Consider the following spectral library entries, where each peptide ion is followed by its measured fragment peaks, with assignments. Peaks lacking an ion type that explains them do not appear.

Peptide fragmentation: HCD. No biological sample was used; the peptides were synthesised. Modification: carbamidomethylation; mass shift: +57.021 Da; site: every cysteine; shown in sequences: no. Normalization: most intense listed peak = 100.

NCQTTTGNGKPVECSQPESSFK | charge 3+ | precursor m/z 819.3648
'275.081': 44 [b2]
'403.138': 26 [b3]
'504.184': 14 [b4]
'685.321': 12 [b13-18(2+)]
'694.334': 31 [y6]
'697.816': 25 [y12(2+)]
'706.290': 7 [b6]
'781.347': 21 [y21(3+)]
'790.368': 18 [y14(2+)]
'813.362': 43 [p-18(3+)]
'813.693': 100 [p-17(3+)]
'847.392': 11 [y15(2+)]
'875.905': 57 [y16(2+)]
'909.433': 9 [y8]
'926.429': 48 [y17(2+)]
'976.964': 64 [y18(2+)]
'1018.474': 7 [y19-18(2+)]
'1027.475': 88 [y19(2+)]
'1069.443': 14 [y9]
'1082.998': 28 [y20-17(2+)]
'1091.509': 86 [y20(2+)]
'1198.497': 13 [y10]
'1394.628': 20 [y12]
P(correct): 99%